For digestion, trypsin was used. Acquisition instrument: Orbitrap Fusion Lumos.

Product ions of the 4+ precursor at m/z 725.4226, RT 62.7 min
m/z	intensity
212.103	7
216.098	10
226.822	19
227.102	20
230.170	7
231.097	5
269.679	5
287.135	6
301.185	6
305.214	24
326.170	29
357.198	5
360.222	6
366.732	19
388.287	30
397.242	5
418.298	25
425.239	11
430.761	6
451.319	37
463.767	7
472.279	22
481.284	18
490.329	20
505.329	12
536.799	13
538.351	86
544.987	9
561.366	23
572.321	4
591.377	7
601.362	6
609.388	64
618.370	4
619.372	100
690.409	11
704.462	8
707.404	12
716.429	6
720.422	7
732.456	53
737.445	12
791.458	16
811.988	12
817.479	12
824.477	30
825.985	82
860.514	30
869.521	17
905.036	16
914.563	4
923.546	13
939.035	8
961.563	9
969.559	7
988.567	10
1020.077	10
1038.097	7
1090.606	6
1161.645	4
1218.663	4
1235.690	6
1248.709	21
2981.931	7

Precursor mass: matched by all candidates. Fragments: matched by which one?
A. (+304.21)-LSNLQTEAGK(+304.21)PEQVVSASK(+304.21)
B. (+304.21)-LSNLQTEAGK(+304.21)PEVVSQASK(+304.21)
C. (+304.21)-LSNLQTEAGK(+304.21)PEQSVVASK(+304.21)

Best fit: B
The b and y ion matches total 20 for A, 25 for B and 20 for C.

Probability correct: 99%
Explained peaks:
y1: 451.319
y2: 538.351
y2++: 269.679
y3: 609.388
y4: 737.445
y5: 824.477
y6: 923.546
y9: 1248.709
y11++: 869.521
y12++: 905.036
y13++: 969.559
y14++: 1020.077
b1: 418.298
b2: 505.329
b3: 619.372
b4: 732.456
b5: 860.514
b6: 961.563
b7: 1090.606
b8: 1161.645
b9: 1218.663
b10++: 825.985
b12++: 939.035
b13++: 988.567
b14++: 1038.097
y4-NH3: 720.422
y4-H2O++: 360.222
b3-H2O: 601.362
b10-NH3++: 817.479
a3: 591.377
a4: 704.462
int SQ: 216.098
int PE: 227.102
int TE: 231.097
int SQA: 287.135
int PEV: 326.170
int PEVV: 425.239
int GK(+304.21): 490.329
int AGK(+304.21): 561.366
int EAGK(+304.21): 690.409
int GK(+304.21)PE: 716.429
whole tag: 305.214